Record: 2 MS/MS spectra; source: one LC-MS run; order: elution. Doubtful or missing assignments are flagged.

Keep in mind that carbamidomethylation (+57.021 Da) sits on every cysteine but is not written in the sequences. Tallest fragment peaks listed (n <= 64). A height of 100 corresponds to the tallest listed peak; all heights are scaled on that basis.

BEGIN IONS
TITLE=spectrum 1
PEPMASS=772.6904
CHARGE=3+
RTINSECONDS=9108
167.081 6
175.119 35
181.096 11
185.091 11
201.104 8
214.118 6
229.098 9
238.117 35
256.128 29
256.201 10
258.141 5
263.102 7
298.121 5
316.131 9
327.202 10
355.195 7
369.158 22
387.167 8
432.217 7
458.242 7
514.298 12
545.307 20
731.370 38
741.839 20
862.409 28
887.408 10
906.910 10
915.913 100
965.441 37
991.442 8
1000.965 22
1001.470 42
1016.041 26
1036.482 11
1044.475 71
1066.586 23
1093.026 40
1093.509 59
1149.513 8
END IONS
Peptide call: not identified
Observed mass: 2315.049 Da

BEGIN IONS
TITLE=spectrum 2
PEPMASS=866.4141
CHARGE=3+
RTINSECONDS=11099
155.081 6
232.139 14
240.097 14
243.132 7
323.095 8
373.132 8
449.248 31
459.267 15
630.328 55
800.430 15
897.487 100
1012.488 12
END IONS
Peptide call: ESGLNLDELLEQEDDPGLGNGGLGR
Posterior probability: 0.60
Competing matches: none
Observed mass: 2596.220 Da
Assigned peaks: y2 at 232.139, y5 at 459.267, y7 at 630.328, y9 at 800.430, y10 at 897.487, y10 2+ at 449.248, int(PG) at 155.081, int(EL) at 243.132, int(QED) at 373.132

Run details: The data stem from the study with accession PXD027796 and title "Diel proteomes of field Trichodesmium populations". Field populations of the nitrogen-fixing cyanobacterium Trichodesmium were sampled over a diel cycle in the subtropical Atlantic to follow day-night oscillations of the proteome. Colonies were collected in biological triplicate at several time points, and the study asks how photosynthesis and nitrogen fixation can occur together during the day. Hand-picked colonies rinsed in filtered seawater, collected on 0.2 µm filters and flash frozen; SDS protein extraction, tube-gel trypsin digestion; 4 h C18 nanoLC gradient on a Q Exactive HF, MS1 m/z 380-1280, data-dependent acquisition. Protease used: trypsin. MS/MS acquired on Q Exactive HF.